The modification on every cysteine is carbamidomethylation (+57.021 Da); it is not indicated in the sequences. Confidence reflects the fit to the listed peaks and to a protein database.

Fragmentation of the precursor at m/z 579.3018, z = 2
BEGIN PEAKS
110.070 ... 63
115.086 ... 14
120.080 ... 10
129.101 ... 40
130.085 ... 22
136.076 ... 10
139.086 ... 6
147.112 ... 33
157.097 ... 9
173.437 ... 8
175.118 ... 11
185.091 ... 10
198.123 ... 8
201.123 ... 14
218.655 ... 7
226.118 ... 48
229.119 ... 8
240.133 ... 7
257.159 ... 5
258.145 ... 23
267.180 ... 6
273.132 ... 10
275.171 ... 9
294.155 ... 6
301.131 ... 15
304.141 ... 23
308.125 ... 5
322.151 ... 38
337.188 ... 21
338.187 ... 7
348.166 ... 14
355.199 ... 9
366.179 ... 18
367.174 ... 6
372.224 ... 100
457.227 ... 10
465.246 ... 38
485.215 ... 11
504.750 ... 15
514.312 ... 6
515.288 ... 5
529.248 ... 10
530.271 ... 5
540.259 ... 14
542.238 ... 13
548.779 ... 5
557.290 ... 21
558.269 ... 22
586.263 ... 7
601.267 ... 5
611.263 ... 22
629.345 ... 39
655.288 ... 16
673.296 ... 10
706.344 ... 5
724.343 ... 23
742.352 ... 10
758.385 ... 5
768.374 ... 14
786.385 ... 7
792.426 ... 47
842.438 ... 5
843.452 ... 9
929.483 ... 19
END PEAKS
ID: (+26)-TTHYGSLPQK, probability 80%
Measured neutral mass: 1156.589 Da
Explained peaks: 110.070 -> Imm-H, 129.101 -> y1-H2O, 130.085 -> y1-NH3, 136.076 -> Imm-Y, 147.112 -> y1, 198.123 -> internal PQ-CO, 201.123 -> a2, 226.118 -> internal PQ, 229.119 -> b2, 257.159 -> y2-H2O, 258.145 -> y2-NH3, 275.171 -> y2, 301.131 -> internal HY, 308.125 -> internal YGS, 338.187 -> a3, 348.166 -> b3-H2O, 355.199 -> y3-NH3, 366.179 -> b3, 372.224 -> y3, 465.246 -> y8 2+, 529.248 -> b4, 558.269 -> a5, 586.263 -> b5, 655.288 -> b6-H2O, 673.296 -> b6, 758.385 -> a7, 768.374 -> b7-H2O, 786.385 -> b7, 792.426 -> y7, 929.483 -> y8

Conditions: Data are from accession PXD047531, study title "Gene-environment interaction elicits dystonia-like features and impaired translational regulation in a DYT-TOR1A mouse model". Organism(s): Mus musculus. The sample: material: cerebral cortex; treatment: naive (no nerve injury); fraction: 5. Digestion of the proteins employed trypsin. These are HCD spectra acquired on Orbitrap Fusion.